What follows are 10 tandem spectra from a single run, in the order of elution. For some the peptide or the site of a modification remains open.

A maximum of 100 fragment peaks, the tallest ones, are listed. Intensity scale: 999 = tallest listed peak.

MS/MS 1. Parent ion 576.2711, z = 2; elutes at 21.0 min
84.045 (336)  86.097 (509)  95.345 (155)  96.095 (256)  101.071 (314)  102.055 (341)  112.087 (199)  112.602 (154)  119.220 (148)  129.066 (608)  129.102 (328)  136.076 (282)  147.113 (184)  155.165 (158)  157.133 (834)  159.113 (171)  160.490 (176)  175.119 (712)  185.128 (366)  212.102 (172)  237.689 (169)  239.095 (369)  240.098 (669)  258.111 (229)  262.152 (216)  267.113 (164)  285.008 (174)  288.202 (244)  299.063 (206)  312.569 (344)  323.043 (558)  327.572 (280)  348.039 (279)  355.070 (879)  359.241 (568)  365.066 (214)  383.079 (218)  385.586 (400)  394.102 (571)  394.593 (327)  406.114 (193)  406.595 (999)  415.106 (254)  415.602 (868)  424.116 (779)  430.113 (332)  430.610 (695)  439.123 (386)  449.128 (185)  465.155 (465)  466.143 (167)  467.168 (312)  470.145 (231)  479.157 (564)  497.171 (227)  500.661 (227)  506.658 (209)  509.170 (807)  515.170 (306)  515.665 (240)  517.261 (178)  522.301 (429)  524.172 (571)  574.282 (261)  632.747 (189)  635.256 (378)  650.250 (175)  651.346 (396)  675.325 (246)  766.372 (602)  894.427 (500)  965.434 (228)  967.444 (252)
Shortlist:
- EQQDEYAIR | almost certain, 99%
Annotated peaks: 175.119 is y1 +R, 288.202 is y2 +I, 359.241 is y3 +A, 522.301 is y4 +Y, 651.346 is y5 +E, 766.372 is y6 +D, 894.427 is y7 +Q, 258.111 is b2 +EQ, 240.098 is b2-18, 102.055 is a1, 84.045 is imm(E-18), 86.097 is imm(L/I), 101.071 is imm(Q), 112.087 is imm(R-17), 136.076 is imm(Y)

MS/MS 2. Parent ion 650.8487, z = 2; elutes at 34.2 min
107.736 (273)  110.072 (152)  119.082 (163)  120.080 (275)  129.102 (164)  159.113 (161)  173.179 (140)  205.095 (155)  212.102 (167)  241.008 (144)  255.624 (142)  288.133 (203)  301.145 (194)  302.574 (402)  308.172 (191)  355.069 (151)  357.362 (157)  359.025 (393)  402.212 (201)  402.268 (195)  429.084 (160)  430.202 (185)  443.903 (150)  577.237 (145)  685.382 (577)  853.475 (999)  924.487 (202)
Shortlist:
- FGTAAPAPGEVGVK | highly likely, 90%
Annotated peaks: 402.268 is y4, 685.382 is y7 +PGE, 853.475 is y9 +PA, 205.095 is b2 +FG, 129.102 is y1-18, 288.133 is b3-18, 430.202 is b5-18, 120.080 is imm(F)

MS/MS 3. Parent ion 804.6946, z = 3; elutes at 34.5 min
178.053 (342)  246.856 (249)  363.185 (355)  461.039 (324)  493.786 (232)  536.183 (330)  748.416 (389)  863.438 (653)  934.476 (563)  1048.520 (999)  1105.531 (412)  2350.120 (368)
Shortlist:
- QNYM[Oxidation]SM[Oxidation]TFETVNADGSIKSEK | highly likely, 90%
Annotated peaks: 363.185 is y3 +SEK, 748.416 is y7, 863.438 is y8 +D, 934.476 is y9 +A, 1048.520 is y10 +N

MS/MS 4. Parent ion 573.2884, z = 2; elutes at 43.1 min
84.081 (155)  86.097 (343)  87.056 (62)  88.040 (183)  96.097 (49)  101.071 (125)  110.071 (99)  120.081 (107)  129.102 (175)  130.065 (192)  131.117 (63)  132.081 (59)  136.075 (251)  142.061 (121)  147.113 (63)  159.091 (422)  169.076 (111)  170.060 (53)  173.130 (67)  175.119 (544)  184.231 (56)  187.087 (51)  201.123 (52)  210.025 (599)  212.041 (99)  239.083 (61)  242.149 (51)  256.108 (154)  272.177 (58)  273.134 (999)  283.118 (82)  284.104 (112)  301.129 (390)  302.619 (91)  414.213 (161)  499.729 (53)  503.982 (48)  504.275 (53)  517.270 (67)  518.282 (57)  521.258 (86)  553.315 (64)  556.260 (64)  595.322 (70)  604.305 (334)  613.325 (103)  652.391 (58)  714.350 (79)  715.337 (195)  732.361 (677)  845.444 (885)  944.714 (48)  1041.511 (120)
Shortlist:
- NWLQSNIDR | almost certain, 99%
Annotated peaks: 175.119 is y1 +R, 517.270 is y4 +NID, 604.305 is y5 +S, 732.361 is y6 +Q, 845.444 is y7 +L, 301.129 is b2 +NW, 414.213 is b3 +L, 714.350 is y6-18, 715.337 is y6-17, 283.118 is b2-18, 284.104 is b2-17, 87.056 is a1, 273.134 is a2, 242.149 is internal LQ, 86.097 is imm(L/I), 88.040 is imm(D), 101.071 is imm(Q), 159.091 is imm(W)

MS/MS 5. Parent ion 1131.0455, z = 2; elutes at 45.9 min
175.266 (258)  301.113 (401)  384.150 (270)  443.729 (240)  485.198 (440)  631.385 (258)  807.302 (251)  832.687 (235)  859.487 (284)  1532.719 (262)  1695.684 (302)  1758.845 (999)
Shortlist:
- DNATTPEDSLDTAALDQKVEK | about even, 60%
Annotated peaks: 631.385 is y5, 859.487 is y7 +LD, 1758.845 is y16, 301.113 is b3 +DNA, 384.150 is b4-18, 485.198 is b5-18

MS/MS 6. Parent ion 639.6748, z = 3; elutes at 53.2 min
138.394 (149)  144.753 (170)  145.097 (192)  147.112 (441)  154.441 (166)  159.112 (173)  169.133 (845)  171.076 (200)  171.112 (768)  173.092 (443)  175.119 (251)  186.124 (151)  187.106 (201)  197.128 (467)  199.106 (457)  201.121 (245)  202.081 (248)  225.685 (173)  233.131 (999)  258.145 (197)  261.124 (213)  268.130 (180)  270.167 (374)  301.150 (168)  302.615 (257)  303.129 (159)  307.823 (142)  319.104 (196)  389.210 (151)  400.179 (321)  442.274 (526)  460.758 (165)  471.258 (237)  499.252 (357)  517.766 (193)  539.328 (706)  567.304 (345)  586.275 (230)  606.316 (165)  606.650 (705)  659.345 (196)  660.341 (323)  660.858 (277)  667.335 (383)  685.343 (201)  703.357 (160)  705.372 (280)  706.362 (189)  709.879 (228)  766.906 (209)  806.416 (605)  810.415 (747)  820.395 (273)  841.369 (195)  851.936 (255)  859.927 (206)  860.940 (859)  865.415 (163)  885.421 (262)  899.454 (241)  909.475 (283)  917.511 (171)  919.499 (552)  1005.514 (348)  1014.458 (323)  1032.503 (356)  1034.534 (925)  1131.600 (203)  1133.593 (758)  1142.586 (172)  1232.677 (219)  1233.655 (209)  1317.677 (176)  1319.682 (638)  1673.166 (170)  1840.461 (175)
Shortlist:
- VPTSNVSVVDLTC[Carbamidomethyl]RLEK | almost certain, 99%
Annotated peaks: 147.112 is y1 +K, 705.372 is y5, 806.416 is y6 +T, 919.499 is y7 +L, 1034.534 is y8 +D, 517.766 is y8(2+), 1133.593 is y9 +V, 567.304 is y9(2+), 1232.677 is y10 +V, 1319.682 is y11 +S, 660.341 is y11(2+), 709.879 is y12(2+) +V, 766.906 is y13(2+) +N, 810.415 is y14(2+) +S, 860.940 is y15(2+) +T, 909.475 is y16(2+) +P, 606.650 is y16(3+), 197.128 is b2 +VP, 499.252 is b5 +TSN, 685.343 is b7 +VS, 258.145 is y2-18, 851.936 is y15-18(2+), 667.335 is b7-18, 169.133 is a2, 471.258 is a5, 159.112 is internal VS-28, 171.112 is internal PT-28, 187.106 is internal VS, 199.106 is internal PT, 202.081 is internal SN, 301.150 is internal SNV, 303.129 is internal TSN, 400.179 is internal PTSN

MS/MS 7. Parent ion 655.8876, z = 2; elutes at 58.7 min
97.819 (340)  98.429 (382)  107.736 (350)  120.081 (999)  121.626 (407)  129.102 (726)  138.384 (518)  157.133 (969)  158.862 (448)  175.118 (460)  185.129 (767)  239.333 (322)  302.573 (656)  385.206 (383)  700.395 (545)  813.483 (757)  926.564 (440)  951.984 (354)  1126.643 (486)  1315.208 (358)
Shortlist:
- AIAEIITPVVER | highly likely, 90%
Annotated peaks: 175.118 is y1 +R, 700.395 is y6, 813.483 is y7 +I, 926.564 is y8 +I, 1126.643 is y10 +AE, 185.129 is b2 +AI, 385.206 is b4 +AE, 157.133 is a2

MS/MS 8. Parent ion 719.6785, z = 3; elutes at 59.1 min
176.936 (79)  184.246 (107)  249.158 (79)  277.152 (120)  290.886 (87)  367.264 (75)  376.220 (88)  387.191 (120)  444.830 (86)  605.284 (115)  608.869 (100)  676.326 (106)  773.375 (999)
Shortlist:
- YLVLQM[Oxidation]DENYVPAAEETR | highly likely, 90%
Annotated peaks: 605.284 is y5, 676.326 is y6 +A, 773.375 is y7 +P, 387.191 is y7(2+), 277.152 is b2 +YL, 376.220 is b3 +V, 249.158 is a2

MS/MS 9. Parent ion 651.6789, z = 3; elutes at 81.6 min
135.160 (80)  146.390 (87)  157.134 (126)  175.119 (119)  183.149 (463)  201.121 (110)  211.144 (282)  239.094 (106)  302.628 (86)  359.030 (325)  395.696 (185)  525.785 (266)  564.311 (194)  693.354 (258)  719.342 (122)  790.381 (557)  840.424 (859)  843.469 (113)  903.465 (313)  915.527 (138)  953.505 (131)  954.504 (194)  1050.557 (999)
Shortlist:
- LQHGGPEALPLFEELFR | almost certain, 99%
Annotated peaks: 175.119 is y1 +R, 564.311 is y4 +ELF, 693.354 is y5 +E, 840.424 is y6 +F, 953.505 is y7 +L, 1050.557 is y8 +P, 525.785 is y8(2+), 719.342 is b7, 790.381 is b8 +A, 395.696 is b8(2+), 903.465 is b9 +L, 183.149 is internal LP-28, 211.144 is internal LP

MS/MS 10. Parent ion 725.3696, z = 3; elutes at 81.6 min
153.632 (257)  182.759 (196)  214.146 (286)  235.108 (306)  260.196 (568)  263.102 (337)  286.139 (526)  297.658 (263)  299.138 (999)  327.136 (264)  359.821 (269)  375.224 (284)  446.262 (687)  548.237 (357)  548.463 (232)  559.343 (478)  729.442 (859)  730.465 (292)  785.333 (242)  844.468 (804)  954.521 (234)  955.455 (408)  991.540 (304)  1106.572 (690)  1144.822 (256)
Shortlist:
- YYNKDTIGLDFDGLLADIK | almost certain, 99%
Annotated peaks: 260.196 is y2 +IK, 375.224 is y3 +D, 446.262 is y4 +A, 559.343 is y5 +L, 729.442 is y7 +GL, 844.468 is y8 +D, 991.540 is y9 +F, 1106.572 is y10 +D, 327.136 is b2 +YY, 785.333 is b6, 955.455 is b8 +IG, 299.138 is a2, 235.108 is internal DF-28, 263.102 is internal DF, 286.139 is internal GLD

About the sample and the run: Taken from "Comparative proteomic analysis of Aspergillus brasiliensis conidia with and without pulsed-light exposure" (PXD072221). organism=Aspergillus brasiliensis CBS 101740. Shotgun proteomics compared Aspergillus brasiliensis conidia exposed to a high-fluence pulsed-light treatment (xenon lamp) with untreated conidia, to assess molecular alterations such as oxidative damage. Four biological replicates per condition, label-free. The sample: strain: CBS 101740; material: conidia; treatment: pulsed light; dose: 1.24 J/cm2. The peptides result from digestion with trypsin. Data were collected on Q Exactive HF.